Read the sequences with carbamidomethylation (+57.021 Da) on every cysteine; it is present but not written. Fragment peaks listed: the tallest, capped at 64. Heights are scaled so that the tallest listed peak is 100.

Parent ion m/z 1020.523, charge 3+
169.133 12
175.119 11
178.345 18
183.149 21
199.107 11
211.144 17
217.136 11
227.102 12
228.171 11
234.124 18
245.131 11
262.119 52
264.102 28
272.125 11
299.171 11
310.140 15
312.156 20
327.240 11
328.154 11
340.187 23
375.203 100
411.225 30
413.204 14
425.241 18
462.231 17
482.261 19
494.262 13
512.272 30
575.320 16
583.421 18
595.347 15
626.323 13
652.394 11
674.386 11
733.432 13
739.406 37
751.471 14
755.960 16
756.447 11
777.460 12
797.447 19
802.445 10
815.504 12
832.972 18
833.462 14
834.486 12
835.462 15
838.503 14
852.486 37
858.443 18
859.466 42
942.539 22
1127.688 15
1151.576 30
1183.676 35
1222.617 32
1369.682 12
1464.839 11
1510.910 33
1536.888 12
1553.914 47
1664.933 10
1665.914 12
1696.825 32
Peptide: SPVEVNLIPIEATPETFAEYGQVIEASR
Est. probability: 99%
Modified residues: none
Formula: C137H215N33O46
Calculated monoisotopic mass: 3058.5499 Da
Explained intensity: 38%
Bond coverage: 15 of 27
Explained peaks: y1+ = 175.119 | internal-TPE-H2O = 310.140 | internal-TPE = 328.154 | internal-PIE = 340.187 | internal-PIEA = 411.225 | b4+ = 413.204 | internal-PVEV = 425.241 | y4+ = 462.231 | b5-H2O+ = 494.262 | b5+ = 512.272 | y5+ = 575.320 | b6+ = 626.323 | y6+ = 674.386 | b7+ = 739.406 | y7+ = 802.445 | b8-H2O+ = 834.486 | b8-NH3+ = 835.462 | b8+ = 852.486 | y8+ = 859.466 | y10+ = 1151.576 | y11+ = 1222.617 | y12+ = 1369.682 | y15+ = 1696.825

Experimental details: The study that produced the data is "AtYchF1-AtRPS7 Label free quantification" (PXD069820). The sample is from Arabidopsis thaliana. Conditions of this sample: material: whole seedlings; time: 11 days old. The enzyme used for digestion was trypsin. These are HCD spectra acquired on Orbitrap Fusion Lumos.